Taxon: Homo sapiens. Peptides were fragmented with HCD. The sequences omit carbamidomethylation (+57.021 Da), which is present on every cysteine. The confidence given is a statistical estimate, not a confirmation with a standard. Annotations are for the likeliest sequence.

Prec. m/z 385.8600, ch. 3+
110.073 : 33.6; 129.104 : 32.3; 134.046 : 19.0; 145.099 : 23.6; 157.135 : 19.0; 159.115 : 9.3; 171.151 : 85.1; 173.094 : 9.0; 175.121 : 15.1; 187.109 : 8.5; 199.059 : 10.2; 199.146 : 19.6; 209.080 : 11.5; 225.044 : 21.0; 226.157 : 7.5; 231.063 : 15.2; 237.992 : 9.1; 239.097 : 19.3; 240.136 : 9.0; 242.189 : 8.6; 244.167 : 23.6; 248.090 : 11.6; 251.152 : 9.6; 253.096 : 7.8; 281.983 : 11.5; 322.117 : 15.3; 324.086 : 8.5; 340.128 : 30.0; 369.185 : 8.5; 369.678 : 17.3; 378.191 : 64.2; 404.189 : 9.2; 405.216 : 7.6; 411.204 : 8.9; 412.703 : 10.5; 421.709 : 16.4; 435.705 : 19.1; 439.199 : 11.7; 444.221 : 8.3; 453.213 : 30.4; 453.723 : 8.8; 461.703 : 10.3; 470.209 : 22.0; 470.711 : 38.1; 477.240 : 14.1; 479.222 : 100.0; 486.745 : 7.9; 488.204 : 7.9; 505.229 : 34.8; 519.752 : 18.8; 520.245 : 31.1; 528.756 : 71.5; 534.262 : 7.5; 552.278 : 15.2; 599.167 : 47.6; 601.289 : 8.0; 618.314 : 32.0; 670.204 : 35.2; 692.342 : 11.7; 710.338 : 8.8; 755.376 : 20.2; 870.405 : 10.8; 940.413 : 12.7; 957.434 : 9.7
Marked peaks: 134.046 = y1, 248.090 = y2, 505.229 = y4, 618.314 = y5, 755.376 = y6, 378.191 = y6 2+, 870.405 = y7, 435.705 = y7 2+, 957.434 = y8, 479.222 = y8 2+, 528.756 = y9 2+, 199.146 = b2, 231.063 = y2-NH3, 488.204 = y4-NH3, 601.289 = y5-NH3, 369.185 = y6-H2O 2+, 369.678 = y6-NH3 2+, 940.413 = y8-NH3, 470.711 = y8-NH3 2+, 519.752 = y9-H2O 2+, 520.245 = y9-NH3 2+, 171.151 = a2, 159.115 = int. VS-CO, 187.109 = int. VS, 242.189 = int. LK, 251.152 = int. HL, 253.096 = int. DH, 322.117 = int. SDH-H2O, 340.128 = int. SDH, 439.199 = int. VSDH, 453.213 = int. SDHL, 110.073 = immonium H
Top hit: VVSDHLKENN(deam) (75%) / VVSDHLKEN(deam)N (10%)
From protein: Protein phosphatase 1E (PPM1E, Q8WY54); Location: 449-458; Species: Homo sapiens; Measured neutral mass: 1154.558 Da